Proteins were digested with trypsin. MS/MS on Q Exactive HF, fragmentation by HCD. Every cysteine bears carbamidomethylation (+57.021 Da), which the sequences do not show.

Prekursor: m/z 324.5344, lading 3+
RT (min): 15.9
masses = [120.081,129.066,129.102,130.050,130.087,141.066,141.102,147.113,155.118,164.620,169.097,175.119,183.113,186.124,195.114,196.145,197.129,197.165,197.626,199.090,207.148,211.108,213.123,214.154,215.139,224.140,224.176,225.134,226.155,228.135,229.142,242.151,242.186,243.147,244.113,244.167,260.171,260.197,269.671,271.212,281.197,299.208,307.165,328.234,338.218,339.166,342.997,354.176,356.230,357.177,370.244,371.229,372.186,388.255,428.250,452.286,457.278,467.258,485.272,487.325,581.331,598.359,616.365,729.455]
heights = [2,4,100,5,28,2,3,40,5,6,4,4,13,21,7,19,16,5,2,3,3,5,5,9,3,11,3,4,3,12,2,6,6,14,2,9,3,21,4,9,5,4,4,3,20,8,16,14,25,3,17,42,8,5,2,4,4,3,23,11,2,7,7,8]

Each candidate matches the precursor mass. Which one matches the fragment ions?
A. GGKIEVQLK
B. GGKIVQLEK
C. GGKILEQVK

A
The matched b and y ions number 10 for A, 5 for B and 6 for C.

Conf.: confident
Ions assigned: 147.113 -> y1 | 260.197 -> y2 | 388.255 -> y3 | 487.325 -> y4 | 244.167 -> y4^2 | 616.365 -> y5 | 729.455 -> y6 | 243.147 -> b3 | 356.230 -> b4 | 485.272 -> b5 | 129.102 -> y1-H2O | 130.087 -> y1-NH3 | 242.186 -> y2-H2O | 370.244 -> y3-H2O | 371.229 -> y3-NH3 | 598.359 -> y5-H2O | 225.134 -> b3-H2O | 338.218 -> b4-H2O | 467.258 -> b5-H2O | 328.234 -> a4 | 457.278 -> a5 | 186.124 -> int GK | 214.154 -> int QL-CO | 228.135 -> int VQ | 242.151 -> int QL | 299.208 -> int GKI | 339.166 -> int EVQ-H2O | 357.177 -> int EVQ | 428.250 -> int GKIE